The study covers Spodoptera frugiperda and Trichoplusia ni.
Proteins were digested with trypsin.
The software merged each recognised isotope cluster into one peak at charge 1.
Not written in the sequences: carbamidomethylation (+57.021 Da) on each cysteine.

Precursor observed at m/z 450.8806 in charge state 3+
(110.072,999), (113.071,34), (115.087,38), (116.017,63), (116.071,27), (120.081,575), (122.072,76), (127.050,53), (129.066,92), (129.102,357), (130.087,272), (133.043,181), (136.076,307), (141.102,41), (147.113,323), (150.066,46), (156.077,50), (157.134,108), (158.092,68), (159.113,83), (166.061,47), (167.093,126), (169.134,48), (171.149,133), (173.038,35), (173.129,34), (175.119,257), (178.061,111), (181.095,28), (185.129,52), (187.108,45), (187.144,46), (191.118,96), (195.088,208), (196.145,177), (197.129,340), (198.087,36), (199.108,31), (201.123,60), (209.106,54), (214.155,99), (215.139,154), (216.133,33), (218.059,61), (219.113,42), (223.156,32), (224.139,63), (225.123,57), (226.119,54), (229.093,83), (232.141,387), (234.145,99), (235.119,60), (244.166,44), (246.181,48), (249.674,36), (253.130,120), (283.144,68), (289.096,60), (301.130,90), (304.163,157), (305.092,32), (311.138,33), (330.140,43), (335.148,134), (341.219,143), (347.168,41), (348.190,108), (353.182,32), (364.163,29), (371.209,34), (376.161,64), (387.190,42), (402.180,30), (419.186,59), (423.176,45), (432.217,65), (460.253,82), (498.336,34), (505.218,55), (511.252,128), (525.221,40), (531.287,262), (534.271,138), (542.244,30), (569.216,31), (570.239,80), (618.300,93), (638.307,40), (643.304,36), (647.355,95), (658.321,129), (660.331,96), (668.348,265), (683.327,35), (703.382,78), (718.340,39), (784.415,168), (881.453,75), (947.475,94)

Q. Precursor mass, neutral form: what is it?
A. The m/z less the proton mass (1.00728), all multiplied by 3, is 1349.620 Da.

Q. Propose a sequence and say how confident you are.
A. CGSVYHLGCAVK
How sure: confident

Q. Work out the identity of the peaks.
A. 110.072 immonium H, 129.102 y1-H2O, 130.087 y1-NH3, 133.043 a1, 136.076 immonium Y, 147.113 y1, 159.113 y3++, 218.059 b2, 246.181 y2, 289.096 int GCA, 305.092 b3, 402.180 int LGCA, 534.271 y5, 647.355 y6, 784.415 y7, 947.475 y8

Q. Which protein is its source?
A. LOW QUALITY PROTEIN: histone-lysine N-methyltransferase 2C (LOC118268575, A0A9R0EAN7, Spodoptera frugiperda), residues 4587 to 4598; it is shared, with other genes numbering 2.

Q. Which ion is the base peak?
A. The peak at m/z 110.072 comes from immonium H, that is, the immonium ion of histidine.